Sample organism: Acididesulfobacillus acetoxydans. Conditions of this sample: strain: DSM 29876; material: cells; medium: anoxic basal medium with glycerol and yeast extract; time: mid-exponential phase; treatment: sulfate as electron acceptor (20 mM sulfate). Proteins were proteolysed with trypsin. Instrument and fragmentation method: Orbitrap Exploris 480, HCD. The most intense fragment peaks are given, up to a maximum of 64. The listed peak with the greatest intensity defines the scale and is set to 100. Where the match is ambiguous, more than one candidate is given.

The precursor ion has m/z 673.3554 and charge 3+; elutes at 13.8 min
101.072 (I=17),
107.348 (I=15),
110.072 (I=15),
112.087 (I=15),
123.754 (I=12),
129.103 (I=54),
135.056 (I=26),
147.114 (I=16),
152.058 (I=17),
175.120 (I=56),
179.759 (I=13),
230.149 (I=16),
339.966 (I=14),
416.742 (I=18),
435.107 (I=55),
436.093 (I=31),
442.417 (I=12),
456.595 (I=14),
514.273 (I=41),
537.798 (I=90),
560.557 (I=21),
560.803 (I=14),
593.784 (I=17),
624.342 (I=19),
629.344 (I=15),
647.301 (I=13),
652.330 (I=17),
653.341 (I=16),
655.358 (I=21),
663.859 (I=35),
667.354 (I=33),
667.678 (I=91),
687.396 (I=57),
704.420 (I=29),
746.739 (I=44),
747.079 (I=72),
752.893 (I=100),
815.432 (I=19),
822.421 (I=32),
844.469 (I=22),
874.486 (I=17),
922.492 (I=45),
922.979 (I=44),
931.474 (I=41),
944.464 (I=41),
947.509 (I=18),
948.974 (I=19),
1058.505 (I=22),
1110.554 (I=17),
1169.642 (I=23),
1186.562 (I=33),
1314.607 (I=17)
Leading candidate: SGGGVRPGFEGGQQPLYRR
Certainty: strong, 90%
Competing matches: nothing close
Molecular formula: C87H136N30O26
Monoisotopic mass: 2017.0242 Da
Error: +10.0 ppm
Explained intensity: 46%
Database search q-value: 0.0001
Protein: Large ribosomal subunit protein uL15 (rplO, A0A8S0X3J8)
Residues: 42-60
Taxon: Acididesulfobacillus acetoxydans
Observed mass: 2017.044 Da
Order not fixed by the main ion series: S1-R6, P7-F9, P15-R18
What each peak is:
101.072 (I=17) Imm-Q,
107.348 (I=15) ?,
110.072 (I=15) ?,
112.087 (I=15) Imm-R-NH3,
123.754 (I=12) ?,
129.103 (I=54) ?,
135.056 (I=26) ?,
147.114 (I=16) ?,
152.058 (I=17) ?,
175.120 (I=56) y1,
179.759 (I=13) ?,
230.149 (I=16) ?,
339.966 (I=14) ?,
416.742 (I=18) y6^2,
435.107 (I=55) ?,
436.093 (I=31) ?,
442.417 (I=12) ?,
456.595 (I=14) ?,
514.273 (I=41) b6,
537.798 (I=90) y9^2,
560.557 (I=21) ?,
560.803 (I=14) ?,
593.784 (I=17) b13^2,
624.342 (I=19) ?,
629.344 (I=15) ?,
647.301 (I=13) ?,
652.330 (I=17) ?,
653.341 (I=16) ?,
655.358 (I=21) ?,
663.859 (I=35) ?,
667.354 (I=33) prec-H2O^3,
667.678 (I=91) prec-NH3^3,
687.396 (I=57) y5-NH3,
704.420 (I=29) y5,
746.739 (I=44) ?,
747.079 (I=72) ?,
752.893 (I=100) y13^2,
815.432 (I=19) b9,
822.421 (I=32) y14-NH3^2,
844.469 (I=22) ?,
874.486 (I=17) ?,
922.492 (I=45) ?,
922.979 (I=44) ?,
931.474 (I=41) ?,
944.464 (I=41) b10,
947.509 (I=18) ?,
948.974 (I=19) ?,
1058.505 (I=22) b12,
1110.554 (I=17) ?,
1169.642 (I=23) ?,
1186.562 (I=33) b13,
1314.607 (I=17) b14